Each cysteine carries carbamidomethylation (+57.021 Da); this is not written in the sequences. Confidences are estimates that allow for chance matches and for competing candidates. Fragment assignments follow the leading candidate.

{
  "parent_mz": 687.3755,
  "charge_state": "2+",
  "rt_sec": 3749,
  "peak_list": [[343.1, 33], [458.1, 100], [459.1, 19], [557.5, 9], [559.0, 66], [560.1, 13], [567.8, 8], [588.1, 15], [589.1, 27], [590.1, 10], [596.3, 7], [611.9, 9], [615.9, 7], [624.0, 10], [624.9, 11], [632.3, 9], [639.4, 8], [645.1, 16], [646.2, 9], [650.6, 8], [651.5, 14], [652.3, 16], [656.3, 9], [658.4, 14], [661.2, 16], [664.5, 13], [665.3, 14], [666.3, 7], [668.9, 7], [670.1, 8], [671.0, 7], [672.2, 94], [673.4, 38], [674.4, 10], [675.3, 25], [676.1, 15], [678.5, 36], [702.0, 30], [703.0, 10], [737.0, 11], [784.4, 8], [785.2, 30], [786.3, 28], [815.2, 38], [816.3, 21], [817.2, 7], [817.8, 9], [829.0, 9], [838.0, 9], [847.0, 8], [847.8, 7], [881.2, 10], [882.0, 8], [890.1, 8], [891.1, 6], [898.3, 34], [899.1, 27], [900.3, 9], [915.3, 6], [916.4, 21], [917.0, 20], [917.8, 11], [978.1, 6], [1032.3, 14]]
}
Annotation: 458.1 [y4], 672.2 [y6], 559.0 [y5], 815.2 [b8], 673.4 [y6 isotope], 678.5 [precursor-H2O²⁺], 898.3 [y8], 343.1 [y3], 785.2 [y7], 702.0 [b7], 589.1 [b6], 816.3 [b8 isotope], 916.4 [b9], 459.1 [y4 isotope], 560.1 [y5 isotope], 703.0 [b7 isotope], 590.1 [b6 isotope]
Peptide: AFGAELILTDPAR
Confidence: 0.99
Mods: none
Elemental formula: C62H100N16O19
Intensity explained: 54%
Bonds covered: 6 of 12
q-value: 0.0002
Measured neutral mass: 1372.736 Da
Residues the ladder does not order: A1-E5, P11-R13

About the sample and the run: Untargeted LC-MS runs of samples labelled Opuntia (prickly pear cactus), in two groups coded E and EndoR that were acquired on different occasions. Cleaved with trypsin. Fragmentation | CID. MS2 resolution: low (0.5 m/z tolerance).